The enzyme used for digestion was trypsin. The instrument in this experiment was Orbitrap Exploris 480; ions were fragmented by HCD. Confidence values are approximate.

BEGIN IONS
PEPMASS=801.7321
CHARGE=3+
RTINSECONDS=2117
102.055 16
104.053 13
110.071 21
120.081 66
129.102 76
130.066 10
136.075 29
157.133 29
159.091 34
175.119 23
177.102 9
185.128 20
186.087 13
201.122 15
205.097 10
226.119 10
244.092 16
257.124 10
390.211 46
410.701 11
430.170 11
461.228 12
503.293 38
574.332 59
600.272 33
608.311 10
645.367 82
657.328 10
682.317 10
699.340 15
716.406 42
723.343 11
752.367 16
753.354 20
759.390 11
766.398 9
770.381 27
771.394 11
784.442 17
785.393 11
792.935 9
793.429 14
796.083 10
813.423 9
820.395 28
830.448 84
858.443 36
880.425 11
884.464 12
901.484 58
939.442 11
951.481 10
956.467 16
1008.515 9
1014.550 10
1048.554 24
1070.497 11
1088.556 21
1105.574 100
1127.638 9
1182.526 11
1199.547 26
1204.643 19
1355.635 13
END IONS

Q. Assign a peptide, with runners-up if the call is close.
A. {"LAGNGTNAAWNEVGFANAAAIGSAR": "very high"}

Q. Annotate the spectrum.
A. y12 = 1105.574 | y9 = 830.448 | y7 = 645.367 | imm. F = 120.081 | y6 = 574.332 | y10 = 901.484 | y4 = 390.211 | y8 = 716.406 | y5 = 503.293 | imm. W = 159.091 | a2 = 157.133 | b9 = 770.381 | b12 = 1199.547 | y11 = 1048.554 | y1 = 175.119 | y12-17 = 1088.556 | b2 = 185.128 | b9-17 = 753.354 | y13 = 1204.643 | b10 = 956.467 | int. NE = 244.092 | imm. E = 102.055 | b9-18 = 752.367 | b8 = 699.340 | b14 = 1355.635 | int. NA = 186.087 | y10-17 = 884.464 | b11 = 1070.497 | b12-17 = 1182.526 | int. WNE = 430.170 | int. NAA = 257.124 | int. GF = 205.097 | b8-17 = 682.317 | y9-17 = 813.423 | int. GF-28 = 177.102

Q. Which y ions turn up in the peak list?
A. y1, y4, y5, y6, y7, y8, y9, y10, y11, y12 and y13.